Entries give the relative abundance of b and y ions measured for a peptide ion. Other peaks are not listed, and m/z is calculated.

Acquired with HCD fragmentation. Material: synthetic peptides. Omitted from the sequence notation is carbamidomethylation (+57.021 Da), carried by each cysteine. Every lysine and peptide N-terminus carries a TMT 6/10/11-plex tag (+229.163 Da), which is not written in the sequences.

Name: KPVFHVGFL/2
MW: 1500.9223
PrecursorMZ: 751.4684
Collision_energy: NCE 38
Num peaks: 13
279.170 30 y2+
465.812 360 b4++
534.342 999 b5++
572.319 40 y5+
583.876 200 b6++
587.428 240 b1+
612.387 240 b7++
684.481 10 b2+
685.921 50 b8++
783.549 70 b3+
915.509 30 y8+
930.618 140 b4+
1067.677 30 b5+

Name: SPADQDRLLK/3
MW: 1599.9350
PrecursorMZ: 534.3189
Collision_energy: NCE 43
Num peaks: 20
245.184 20 y2++
317.202 879 b1+
376.276 999 y1+
379.776 599 y4++
414.255 20 b2+
437.290 30 y5++
485.292 410 b3+
489.360 799 y2+
500.256 170 b7++
501.319 659 y6++
556.799 40 b8++
558.832 50 y7++
594.351 40 y8++
600.319 909 b4+
602.444 470 y3+
613.341 30 b9++
642.877 270 y9++
728.378 70 b5+
758.545 20 y4+
843.405 150 b6+

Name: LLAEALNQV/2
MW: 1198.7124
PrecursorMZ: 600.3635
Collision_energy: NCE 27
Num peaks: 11
246.145 190 y2+
343.254 30 b1+
360.188 150 y3+
456.338 60 b2+
473.272 10 y4+
527.375 110 b3+
656.418 340 b4+
727.455 999 b5+
840.539 769 b6+
954.582 340 b7+
1082.641 20 b8+

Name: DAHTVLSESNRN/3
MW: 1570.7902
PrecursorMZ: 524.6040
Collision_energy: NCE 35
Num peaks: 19
133.061 20 y1+
277.150 639 b3++
289.162 10 y2+
327.674 999 b4++
345.197 170 b1+
377.208 200 b5++
403.205 20 y3+
416.234 260 b2+
433.750 60 b6++
477.266 20 b7++
490.237 160 y4+
553.293 260 b3+
619.279 140 y5+
654.341 70 b4+
706.311 609 y6+
753.409 30 b5+
819.396 559 y7+
918.464 120 y8+
1019.512 30 y9+

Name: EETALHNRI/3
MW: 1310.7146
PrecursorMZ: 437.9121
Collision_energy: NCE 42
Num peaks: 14
270.156 320 y4++
288.203 90 y2+
359.213 599 b1+
402.246 490 y3+
412.741 10 y7++
488.255 999 b2+
539.305 809 y4+
589.303 959 b3+
652.389 180 y5+
660.340 460 b4+
723.426 60 y6+
773.424 60 b5+
824.474 10 y7+
953.516 20 y8+